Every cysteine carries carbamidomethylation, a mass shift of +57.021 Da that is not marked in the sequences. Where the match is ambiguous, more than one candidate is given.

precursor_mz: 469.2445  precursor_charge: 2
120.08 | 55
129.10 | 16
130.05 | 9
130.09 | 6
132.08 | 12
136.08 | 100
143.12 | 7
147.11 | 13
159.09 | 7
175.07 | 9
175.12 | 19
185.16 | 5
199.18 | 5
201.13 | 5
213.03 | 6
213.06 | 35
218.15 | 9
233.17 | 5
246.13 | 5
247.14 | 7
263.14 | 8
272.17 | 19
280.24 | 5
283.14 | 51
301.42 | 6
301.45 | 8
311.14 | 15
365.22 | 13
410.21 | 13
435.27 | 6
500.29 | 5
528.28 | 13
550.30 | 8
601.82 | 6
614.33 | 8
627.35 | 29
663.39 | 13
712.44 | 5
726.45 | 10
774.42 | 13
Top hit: YFVYFAK
Confidence: 0.99
Molecular formula: C50H64N8O10 | Calculated monoisotopic mass: 936.4745 Da | Mass error: -0.1 ppm | Matched intensity: 62% | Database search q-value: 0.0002 | Protein: Carboxylic ester hydrolase (si:ch211-71n6.4, A0A0R4IYT8) | Location: 542-548 | Order not shown by the fragments: none
Assignments:
136.08  imm. Y
120.08  imm. F
283.14  a2
627.35  y5
129.10  y1-H2O
311.14  b2
528.28  y4
365.22  y3
147.11  y1
410.21  b3
774.42  y6
218.15  y2
263.14  VY internal
247.14  FV internal
130.09  y1-NH3
201.13  y2-NH3

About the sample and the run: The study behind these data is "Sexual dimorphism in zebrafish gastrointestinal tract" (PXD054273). Sample organism: Danio rerio. Proteins were cut into peptides with trypsin. The instrument was Q Exactive HF, and the fragmentation method was HCD.